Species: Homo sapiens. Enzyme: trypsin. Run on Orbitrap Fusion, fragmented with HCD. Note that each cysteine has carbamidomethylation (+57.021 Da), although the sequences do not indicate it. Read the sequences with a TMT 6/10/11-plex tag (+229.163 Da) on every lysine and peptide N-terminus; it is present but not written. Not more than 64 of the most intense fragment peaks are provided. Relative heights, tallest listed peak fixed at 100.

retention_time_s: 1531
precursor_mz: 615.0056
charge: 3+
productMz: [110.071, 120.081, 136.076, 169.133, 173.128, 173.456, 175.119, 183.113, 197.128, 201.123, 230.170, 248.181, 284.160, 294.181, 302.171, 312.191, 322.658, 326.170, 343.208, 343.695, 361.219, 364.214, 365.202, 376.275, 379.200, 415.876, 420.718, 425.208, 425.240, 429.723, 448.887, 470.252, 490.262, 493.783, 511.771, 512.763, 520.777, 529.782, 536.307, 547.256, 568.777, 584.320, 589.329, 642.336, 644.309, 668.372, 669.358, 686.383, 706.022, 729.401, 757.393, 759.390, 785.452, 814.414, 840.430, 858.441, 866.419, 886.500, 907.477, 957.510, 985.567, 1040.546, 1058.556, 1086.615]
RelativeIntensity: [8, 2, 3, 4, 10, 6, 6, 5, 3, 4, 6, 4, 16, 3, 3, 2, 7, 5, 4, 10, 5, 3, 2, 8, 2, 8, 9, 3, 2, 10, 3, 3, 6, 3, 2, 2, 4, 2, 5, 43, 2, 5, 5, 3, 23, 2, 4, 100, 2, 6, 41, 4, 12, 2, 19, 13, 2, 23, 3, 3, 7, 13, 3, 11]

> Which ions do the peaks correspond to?
internal-VP-28: 169.13
internal-TV-28: 173.13
y1: 175.12
internal-TV-18: 183.11
internal-VP: 197.13
internal-TV: 201.12
cleaved tag: 230.17
internal-TVT-18: 284.16
internal-PIT-18: 294.18
internal-TVT: 302.17
internal-PIT: 312.19
internal-DPI: 326.17
y3-18: 343.21
y6^2: 343.70
y3: 361.22
internal-VPVE: 425.24
y4: 490.26
b3: 547.26
y5: 589.33
b4: 644.31
y6-18: 668.37
y6-17: 669.36
y6: 686.38
a5: 729.40
b5: 757.39
y7: 785.45
b6-18: 840.43
b6: 858.44
y8: 886.50
b7: 957.51
y9: 985.57
b8-18: 1040.55
b8: 1058.56
y10: 1086.62

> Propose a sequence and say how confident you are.
* DSDPITVTVPVEVSR, probability 99%

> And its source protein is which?
Clusterin (CLU, P10909), residues 411 to 425.

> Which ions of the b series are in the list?
b3, b4, b5, b6, b7 and b8.